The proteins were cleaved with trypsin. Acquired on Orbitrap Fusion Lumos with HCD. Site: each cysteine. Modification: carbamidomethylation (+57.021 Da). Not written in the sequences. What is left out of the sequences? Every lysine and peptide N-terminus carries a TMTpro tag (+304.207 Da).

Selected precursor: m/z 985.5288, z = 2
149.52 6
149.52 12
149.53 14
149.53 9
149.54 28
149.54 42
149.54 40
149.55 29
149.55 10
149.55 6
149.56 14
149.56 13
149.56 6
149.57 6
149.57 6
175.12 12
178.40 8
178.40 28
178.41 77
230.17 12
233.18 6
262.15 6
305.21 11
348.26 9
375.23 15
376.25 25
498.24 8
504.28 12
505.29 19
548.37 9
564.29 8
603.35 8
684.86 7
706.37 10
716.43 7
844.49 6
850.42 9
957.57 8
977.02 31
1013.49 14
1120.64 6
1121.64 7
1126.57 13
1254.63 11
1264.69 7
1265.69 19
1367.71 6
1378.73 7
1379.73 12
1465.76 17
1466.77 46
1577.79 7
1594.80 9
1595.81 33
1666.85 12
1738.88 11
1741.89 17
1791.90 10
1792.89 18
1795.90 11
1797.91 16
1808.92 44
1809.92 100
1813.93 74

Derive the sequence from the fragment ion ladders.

The precursor sits at m/z 985.5288 with charge 2+, so the neutral mass is 1969.043 Da.

Starting from water plus a proton (19.018), the y series reads from the C-terminus:
y1 175.12: +156.10 = R
y2 262.15: +87.03 = S
y3 375.23: +113.08 = L/I
y4 504.28: +129.05 = E
y5 603.35: +99.07 = V
y6 716.43: +113.08 = L/I
y7 844.49: +128.06 = Q
y8 957.57: +113.08 = L/I
y9 1120.64: +163.07 = Y
y11 1264.69: +144.05 = possibly G + S
y12 1378.73: +114.04 = N
y13 1465.76: +87.03 = S
y14 1594.80: +129.04 = E
Difference between MH+ and the last y ion: 375.25 = A with the terminal +304.21

From a start of one proton (1.007), the b ions read from the N-terminal end:
b1 376.25: +375.24 = A with the terminal +304.21
b2 505.29: +129.04 = E
b4 706.37: +201.08 = possibly N + S
b6 850.42: +144.05 = possibly G + S
b7 1013.49: +163.07 = Y
b8 1126.57: +113.08 = L/I
b9 1254.63: +128.06 = Q
b10 1367.71: +113.08 = L/I
b12 1595.81: +228.10 = possibly D + L/I, or E + V, or M + P, or N + N
Gap from the last b ion to MH+ - H2O: 356.23 = an open gap

Partial sequence: AESN(144.05 Da)YLQLVELSR. Any L could be I.

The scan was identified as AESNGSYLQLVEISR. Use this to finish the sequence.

Gap 144.05 -> GS (144.053)
Whole peptide: calculated 1969.044 Da, measured 1969.043.

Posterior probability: 99%
Ion assignments:
mz,ion
1595.81,b12
977.02,parent-17^2+
376.25,b1
505.29,b2
1465.76,y13
375.23,y3
1013.49,b7
1126.57,b8
175.12,y1
504.28,y4
305.21,cleaved tag
1254.63,b9
706.37,b4
348.26,a1
850.42,b6
1594.80,y14
957.57,y8
603.35,y5
1121.64,y9 isotope
1264.69,y11
716.43,y6
1378.73,y12
844.49,y7
262.15,y2
1120.64,y9
1367.71,b10